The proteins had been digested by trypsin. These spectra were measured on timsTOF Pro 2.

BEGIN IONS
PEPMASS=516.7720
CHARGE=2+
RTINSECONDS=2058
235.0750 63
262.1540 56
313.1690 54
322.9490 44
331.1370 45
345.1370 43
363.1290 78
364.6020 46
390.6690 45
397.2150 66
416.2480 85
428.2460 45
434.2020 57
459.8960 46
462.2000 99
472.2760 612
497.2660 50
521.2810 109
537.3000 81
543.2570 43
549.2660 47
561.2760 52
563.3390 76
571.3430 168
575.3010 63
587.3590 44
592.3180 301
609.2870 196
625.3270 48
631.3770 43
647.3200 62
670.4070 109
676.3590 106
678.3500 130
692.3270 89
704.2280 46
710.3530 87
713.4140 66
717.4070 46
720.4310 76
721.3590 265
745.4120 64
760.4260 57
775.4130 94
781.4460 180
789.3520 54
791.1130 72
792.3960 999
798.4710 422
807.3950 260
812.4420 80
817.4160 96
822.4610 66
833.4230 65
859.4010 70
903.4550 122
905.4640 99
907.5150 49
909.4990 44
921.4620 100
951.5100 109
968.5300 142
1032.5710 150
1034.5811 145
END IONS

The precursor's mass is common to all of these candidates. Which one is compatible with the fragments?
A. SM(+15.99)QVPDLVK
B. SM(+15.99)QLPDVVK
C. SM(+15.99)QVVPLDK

Answer: C
Matching the b and y ions to the spectrum gives 6 for A, 4 for B and 8 for C.

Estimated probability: 0.99
Annotation: 472.2760: y4 | 571.3430: y5 | 670.4070: y6 | 798.4710: y7 | 235.0750: b2 | 363.1290: b3 | 462.2000: b4 | 561.2760: b5 | 781.4460: y7-NH3 | 543.2570: b5-H2O